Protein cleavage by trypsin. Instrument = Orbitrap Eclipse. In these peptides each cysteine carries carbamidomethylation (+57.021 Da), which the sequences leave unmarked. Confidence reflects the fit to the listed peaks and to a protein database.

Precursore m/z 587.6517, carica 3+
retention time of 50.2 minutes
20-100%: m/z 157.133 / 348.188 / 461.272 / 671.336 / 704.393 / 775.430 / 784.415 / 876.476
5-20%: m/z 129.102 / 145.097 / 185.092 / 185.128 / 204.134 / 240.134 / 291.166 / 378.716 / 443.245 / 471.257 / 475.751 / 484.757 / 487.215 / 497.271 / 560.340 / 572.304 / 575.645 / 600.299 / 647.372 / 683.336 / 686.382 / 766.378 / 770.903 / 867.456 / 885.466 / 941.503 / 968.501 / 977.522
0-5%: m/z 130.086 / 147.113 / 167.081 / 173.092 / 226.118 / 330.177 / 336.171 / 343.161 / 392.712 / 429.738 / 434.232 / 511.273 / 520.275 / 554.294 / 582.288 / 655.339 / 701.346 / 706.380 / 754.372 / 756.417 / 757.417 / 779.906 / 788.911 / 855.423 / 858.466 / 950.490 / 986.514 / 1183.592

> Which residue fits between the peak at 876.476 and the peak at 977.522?
A difference of 101.046 is observed; it matches threonine (T), residue mass 101.048.

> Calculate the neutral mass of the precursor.
M = (m/z − 1.00728) × 3 = 1759.933 Da.

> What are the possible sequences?
AIEKNDLTTAGSVLGSGK
Posterior probability: 0.99

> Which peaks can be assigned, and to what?
y1 (147.113), y2 (204.134), y3 (291.166), y4 (348.188), y5 (461.272), y6 (560.340), y7 (647.372), y8 (704.393), y9 (775.430), y10 (876.476), y11 (977.522), y16(2+) (788.911), b2 (185.128), b6 (671.336), b6(2+) (336.171), b7 (784.415), b7(2+) (392.712), b8 (885.466), b9 (986.514), y1-H2O (129.102), y1-NH3 (130.086), y4-H2O (330.177), y8-H2O (686.382), y9-H2O (757.417), y10-H2O (858.466), y10-H2O(2+) (429.738), y16-H2O(2+) (779.906), b8-H2O (867.456), b8-H2O(2+) (434.232), b9-H2O (968.501), b9-H2O(2+) (484.757), b10-H2O(2+) (520.275), b12-H2O (1183.592), b16-NH3(2+) (770.903), a2 (157.133), internal-TA-CO (145.097), internal-TA (173.092), internal-NDL (343.161), internal-KNDL (471.257), internal-EKND (487.215)

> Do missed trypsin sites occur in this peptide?
1 missed, following K4.